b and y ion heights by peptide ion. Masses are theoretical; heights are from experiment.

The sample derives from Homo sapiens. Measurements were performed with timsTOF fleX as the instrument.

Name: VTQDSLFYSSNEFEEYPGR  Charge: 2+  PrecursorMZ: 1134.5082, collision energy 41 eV
329.193	81	y3
444.209	69	b4
492.257	45	y4
531.241	59	b5
621.299	67	y5
644.325	40	b6
750.342	76	y6
791.393	87	b7
897.410	12	y7
954.457	89	b8
1026.453	83	y8
1041.489	63	b9
1128.521	100	b10
1140.496	32	y9
1227.528	29	y10
1314.560	83	y11

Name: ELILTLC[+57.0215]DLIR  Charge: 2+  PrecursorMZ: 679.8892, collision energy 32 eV
243.134	89	b2
288.203	73	y2
469.302	85	b4
676.345	59	y5
789.429	10	y6
890.476	100	y7
958.491	47	b8
1003.560	46	y8
1116.645	33	y9

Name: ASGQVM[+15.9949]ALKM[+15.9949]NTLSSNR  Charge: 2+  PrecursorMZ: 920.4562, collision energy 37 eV
590.260	73	b6
661.297	63	b7
1179.615	15	y10
1250.652	100	y11
1397.688	91	y12

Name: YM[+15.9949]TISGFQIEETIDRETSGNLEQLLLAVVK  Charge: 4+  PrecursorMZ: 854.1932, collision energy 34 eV
311.106	32	b2
345.250	56	y3
416.287	7	y4
442.302	100	y8++
529.371	37	y5
612.270	20	b5
642.455	74	y6
669.291	42	b6
742.938	16	y14++
755.539	62	y7
816.360	14	b7
883.598	54	y8
900.927	37	b15++
944.418	13	b8
965.449	6	b16++
999.565	29	y18++
1012.640	48	y9
1015.972	44	b17++
1050.089	39	y19++
1057.502	34	b9
1059.488	21	b18++
1087.999	18	b19++
1114.610	52	y20++
1125.724	35	y10
1145.021	37	b20++
1179.132	32	y21++
1201.563	35	b21++
1235.674	39	y22++
1266.084	15	b22++
1416.635	17	b12

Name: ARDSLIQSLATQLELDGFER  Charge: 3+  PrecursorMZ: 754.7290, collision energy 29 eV
492.777	96	b9++
508.251	84	y4
623.278	85	y5
656.373	26	b6
699.391	100	b13++
736.362	87	y6
763.912	96	b14++
820.454	76	b15++
865.405	54	y7
871.463	51	b8
877.968	81	b16++
978.489	19	y8
1106.548	62	y9
1207.595	29	y10

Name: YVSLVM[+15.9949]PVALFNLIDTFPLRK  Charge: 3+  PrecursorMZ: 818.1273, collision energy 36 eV
303.214	21	y2
350.171	52	b3
463.255	33	b4
495.293	65	y8++
513.351	48	y4
562.324	100	b5
608.856	42	y10++
660.419	45	y5
709.359	28	b6
761.467	46	y6
823.985	54	y14++
872.511	21	y15++
876.494	68	y7
905.480	32	b8
946.029	82	y16++
976.517	18	b9
989.578	35	y8
995.563	60	y17++
1052.105	53	y18++
1089.601	21	b10
1095.621	65	y19++
1216.705	49	y10
1236.670	13	b11
1350.713	32	b12
1363.773	26	y11
1476.857	30	y12

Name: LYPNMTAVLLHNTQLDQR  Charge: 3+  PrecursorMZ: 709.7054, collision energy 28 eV
506.252	57	y8++
619.291	32	b5
619.336	57	y10++
659.347	28	y5
704.389	44	y12++
754.913	46	y13++
820.433	44	y14++
877.454	100	y15++
925.981	69	y16++
1003.528	21	b9
1011.497	42	y8
1237.665	13	y10

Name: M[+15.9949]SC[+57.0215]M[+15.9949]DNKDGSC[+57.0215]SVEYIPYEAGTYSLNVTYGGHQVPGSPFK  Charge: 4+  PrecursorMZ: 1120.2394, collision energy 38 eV
632.340	34	y6
752.762	58	b13++
817.284	59	b14++
859.467	49	y8
955.357	59	b16++
975.989	41	y18++
1003.884	100	b17++
1236.595	40	y23++
1285.122	35	y24++
1487.717	38	y27++